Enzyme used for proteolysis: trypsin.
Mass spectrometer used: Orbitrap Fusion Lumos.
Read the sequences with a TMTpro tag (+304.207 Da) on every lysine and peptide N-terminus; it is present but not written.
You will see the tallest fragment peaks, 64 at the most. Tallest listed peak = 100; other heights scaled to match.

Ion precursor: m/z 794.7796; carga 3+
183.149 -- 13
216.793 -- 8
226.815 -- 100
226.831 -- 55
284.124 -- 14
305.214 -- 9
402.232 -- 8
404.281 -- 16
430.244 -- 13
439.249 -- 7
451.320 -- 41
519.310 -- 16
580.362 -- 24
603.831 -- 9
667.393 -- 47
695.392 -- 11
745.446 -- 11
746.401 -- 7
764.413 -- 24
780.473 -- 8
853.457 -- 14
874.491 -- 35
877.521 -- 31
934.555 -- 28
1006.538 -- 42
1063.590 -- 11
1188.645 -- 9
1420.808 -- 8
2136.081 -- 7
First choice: VN[Deamidated]GSTIEISLEGPISEK (prob. 0.99)
Mods: deamidation on N2
Molecular formula: C92[13C]14H178N20[15N]4O36
Monoisotopic mass: 2381.3187 Da
Intensity explained: 52%
Cleavages seen: 11 of 16
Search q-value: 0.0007
Organism: Bdellovibrio bacteriovorus
Precursor neutral mass: 2381.317 Da
What each peak is:
451.32,y1
580.36,y2
667.39,y3
780.47,y4
877.52,y5
934.56,y6
1063.59,y7
404.28,b1
519.31,b2
764.41,b5
1006.54,b7
746.40,b5-H2O
1188.65,b9-H2O
284.12,internal-EGP
305.21,cleaved tag